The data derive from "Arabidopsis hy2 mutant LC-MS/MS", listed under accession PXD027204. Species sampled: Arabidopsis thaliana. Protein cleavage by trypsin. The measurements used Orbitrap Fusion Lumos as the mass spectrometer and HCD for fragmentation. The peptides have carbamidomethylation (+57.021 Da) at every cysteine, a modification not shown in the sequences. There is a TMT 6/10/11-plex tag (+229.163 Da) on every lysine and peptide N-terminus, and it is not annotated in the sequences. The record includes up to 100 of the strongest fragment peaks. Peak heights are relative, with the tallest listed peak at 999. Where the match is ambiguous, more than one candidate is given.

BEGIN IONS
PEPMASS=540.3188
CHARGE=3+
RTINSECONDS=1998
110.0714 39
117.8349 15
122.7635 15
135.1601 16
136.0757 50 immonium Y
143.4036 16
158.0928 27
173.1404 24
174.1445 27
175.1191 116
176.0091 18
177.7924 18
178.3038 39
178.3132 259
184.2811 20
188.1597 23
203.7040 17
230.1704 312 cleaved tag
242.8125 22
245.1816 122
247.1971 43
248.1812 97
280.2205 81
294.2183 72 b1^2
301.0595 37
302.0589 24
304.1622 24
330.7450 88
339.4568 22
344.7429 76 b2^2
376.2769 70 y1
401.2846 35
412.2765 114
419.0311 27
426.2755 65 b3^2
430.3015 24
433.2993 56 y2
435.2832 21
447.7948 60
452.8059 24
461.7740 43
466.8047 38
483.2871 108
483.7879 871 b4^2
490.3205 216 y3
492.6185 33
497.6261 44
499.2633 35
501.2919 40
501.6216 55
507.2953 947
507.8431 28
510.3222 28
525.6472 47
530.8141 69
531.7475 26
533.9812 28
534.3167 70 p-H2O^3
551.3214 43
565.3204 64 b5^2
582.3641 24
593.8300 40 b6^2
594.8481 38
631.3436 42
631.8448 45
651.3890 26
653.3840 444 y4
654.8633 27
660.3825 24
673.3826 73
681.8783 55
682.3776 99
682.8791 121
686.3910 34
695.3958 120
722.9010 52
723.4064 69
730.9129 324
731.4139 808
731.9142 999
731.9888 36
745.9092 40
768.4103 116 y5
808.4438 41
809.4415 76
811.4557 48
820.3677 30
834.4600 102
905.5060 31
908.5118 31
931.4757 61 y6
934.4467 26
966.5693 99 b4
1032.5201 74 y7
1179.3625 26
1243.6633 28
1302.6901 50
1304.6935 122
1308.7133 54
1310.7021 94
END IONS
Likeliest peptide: KTYDYGGK
Estimated probability: 99%
Elemental formula: C66[13C]12H122N13[15N]3O20
Calculated mass: 1617.9335 Da
Mass error: +0.7 ppm
Intensity explained: 28%
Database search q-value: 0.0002